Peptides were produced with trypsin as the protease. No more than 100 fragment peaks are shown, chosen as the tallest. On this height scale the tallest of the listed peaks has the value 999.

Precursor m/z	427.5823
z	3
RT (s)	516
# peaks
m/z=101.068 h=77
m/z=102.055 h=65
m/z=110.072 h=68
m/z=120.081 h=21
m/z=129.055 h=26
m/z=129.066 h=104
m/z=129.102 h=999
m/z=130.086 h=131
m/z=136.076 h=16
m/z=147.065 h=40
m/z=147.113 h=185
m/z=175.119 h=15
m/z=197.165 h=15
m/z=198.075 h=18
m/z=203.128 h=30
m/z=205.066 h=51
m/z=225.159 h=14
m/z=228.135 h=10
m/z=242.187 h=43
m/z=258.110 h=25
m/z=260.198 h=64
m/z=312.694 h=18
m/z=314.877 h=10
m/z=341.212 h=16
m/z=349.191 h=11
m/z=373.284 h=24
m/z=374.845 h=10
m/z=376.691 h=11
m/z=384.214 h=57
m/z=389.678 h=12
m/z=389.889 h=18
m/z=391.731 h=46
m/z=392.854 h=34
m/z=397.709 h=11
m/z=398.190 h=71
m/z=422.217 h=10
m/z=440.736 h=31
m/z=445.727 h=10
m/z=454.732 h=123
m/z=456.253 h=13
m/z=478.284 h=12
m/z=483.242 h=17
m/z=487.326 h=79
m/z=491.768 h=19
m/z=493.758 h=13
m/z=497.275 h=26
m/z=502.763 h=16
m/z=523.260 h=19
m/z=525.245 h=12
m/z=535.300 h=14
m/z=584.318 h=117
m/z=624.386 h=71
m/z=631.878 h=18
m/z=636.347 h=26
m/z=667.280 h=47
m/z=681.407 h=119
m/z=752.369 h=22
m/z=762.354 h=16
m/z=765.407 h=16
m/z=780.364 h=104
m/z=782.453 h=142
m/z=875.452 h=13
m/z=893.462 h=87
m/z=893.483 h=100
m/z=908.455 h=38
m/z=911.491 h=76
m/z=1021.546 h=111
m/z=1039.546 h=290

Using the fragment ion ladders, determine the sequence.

Precursor at m/z 427.5823 and 3+, hence neutral mass 1279.725 Da.

Starting from water plus a proton (19.018), the y series reads from the C-terminus:
y1 147.113: +128.095 = K
y2 260.198: +113.085 = L/I
y3 373.284: +113.086 = L/I
y4 487.326: +114.042 = N
y5 624.386: +137.060 = H
y6 681.407: +57.021 = G
y7 782.453: +101.046 = T
y8 911.491: +129.038 = E
y? 1039.546: +128.055 = a gap, perhaps Q, or A + G
Step from the final y ion to the whole peptide (MH+): 241.19 = a gap, perhaps K + L/I

b-ion series, N-terminus onward, starting at 1.007 (a proton):
b2 242.187: +241.180 = a gap, perhaps K + L/I
b? 908.455: +666.268 = a gap (residues unknown)
b? 1021.546: +113.091 = L/I
The whole peptide (MH+ - H2O) lies 241.18 above the last b ion, matching a gap, perhaps K + L/I

What the steps support is [241.180 Da][128.055 Da]ETGHNLLK; they leave the rest open. Leu and Ile weigh the same, so both are written L.

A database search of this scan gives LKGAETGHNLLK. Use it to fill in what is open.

- LK: calculated 241.179, observed 241.180
- GA: calculated 128.059, observed 128.055
Calculated mass 1279.725 Da; observed 1279.725 Da.

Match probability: 99%
Fragment assignments: 102.055 is imm. E; 110.072 is imm. H; 129.066 is internal GA; 129.102 is y1-H2O; 130.086 is y1-NH3; 147.113 is y1; 225.159 is b2-NH3; 228.135 is internal NL; 242.187 is b2; 258.110 is internal GAE; 260.198 is y2; 312.694 is y5++; 341.212 is y6++; 373.284 is y3; 389.889 is y11+++; 391.731 is y7++; 397.709 is b8++; 422.217 is internal GHNL; 445.727 is b9-H2O++; 454.732 is b9++; 456.253 is y8++; 487.326 is y4; 491.768 is y9++; 502.763 is b10-NH3++; 584.318 is y11++; 624.386 is y5; 681.407 is y6; 782.453 is y7; 893.483 is y8-H2O; 908.455 is b9; 911.491 is y8; 1021.546 is b10; 1039.546 is y10